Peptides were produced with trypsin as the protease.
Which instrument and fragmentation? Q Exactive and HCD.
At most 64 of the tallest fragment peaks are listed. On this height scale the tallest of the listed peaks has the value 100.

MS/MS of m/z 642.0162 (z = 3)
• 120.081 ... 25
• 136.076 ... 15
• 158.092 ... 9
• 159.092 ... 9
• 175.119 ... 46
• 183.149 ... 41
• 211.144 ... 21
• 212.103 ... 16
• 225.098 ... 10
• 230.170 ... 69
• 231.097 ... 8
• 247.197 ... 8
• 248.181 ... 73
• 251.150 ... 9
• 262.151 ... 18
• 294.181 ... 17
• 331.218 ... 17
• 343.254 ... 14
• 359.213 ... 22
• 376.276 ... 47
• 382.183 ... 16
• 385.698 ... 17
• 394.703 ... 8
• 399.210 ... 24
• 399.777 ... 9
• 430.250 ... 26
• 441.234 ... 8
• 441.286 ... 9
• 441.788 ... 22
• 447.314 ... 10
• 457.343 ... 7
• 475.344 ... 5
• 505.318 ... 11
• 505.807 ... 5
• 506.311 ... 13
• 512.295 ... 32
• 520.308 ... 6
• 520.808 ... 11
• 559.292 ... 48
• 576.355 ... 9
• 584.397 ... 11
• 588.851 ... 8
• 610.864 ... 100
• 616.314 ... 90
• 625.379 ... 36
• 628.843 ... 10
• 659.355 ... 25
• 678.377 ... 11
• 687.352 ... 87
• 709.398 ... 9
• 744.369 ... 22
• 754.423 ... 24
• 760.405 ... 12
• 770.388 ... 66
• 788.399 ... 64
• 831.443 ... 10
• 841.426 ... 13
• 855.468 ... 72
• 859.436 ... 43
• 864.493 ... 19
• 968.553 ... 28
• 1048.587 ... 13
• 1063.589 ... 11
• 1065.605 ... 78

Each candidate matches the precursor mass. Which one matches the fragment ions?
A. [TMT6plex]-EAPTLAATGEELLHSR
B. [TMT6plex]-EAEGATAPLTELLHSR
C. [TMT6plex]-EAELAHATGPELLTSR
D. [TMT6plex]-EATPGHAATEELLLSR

B, which is [TMT6plex]-EAEGATAPLTELLHSR.

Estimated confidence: confident
Matched peaks: 158.092 (y1-NH3) | 175.119 (y1) | 183.149 (internal-PL-CO) | 211.144 (internal-PL) | 225.098 (internal-HS) | 230.170 (tag ion) | 231.097 (internal-TE) | 251.150 (internal-LH) | 262.151 (y2) | 331.218 (a1) | 359.213 (b1) | 382.183 (y3-NH3) | 399.210 (y3) | 430.250 (b2) | 441.234 (internal-PLTE) | 512.295 (y4) | 559.292 (b3) | 616.314 (b4) | 625.379 (y5) | 659.355 (a5) | 687.352 (b5) | 754.423 (y6) | 760.405 (a6) | 770.388 (b6-H2O) | 788.399 (b6) | 831.443 (a7) | 841.426 (b7-H2O) | 855.468 (y7) | 859.436 (b7) | 968.553 (y8) | 1048.587 (y9-NH3) | 1065.605 (y9)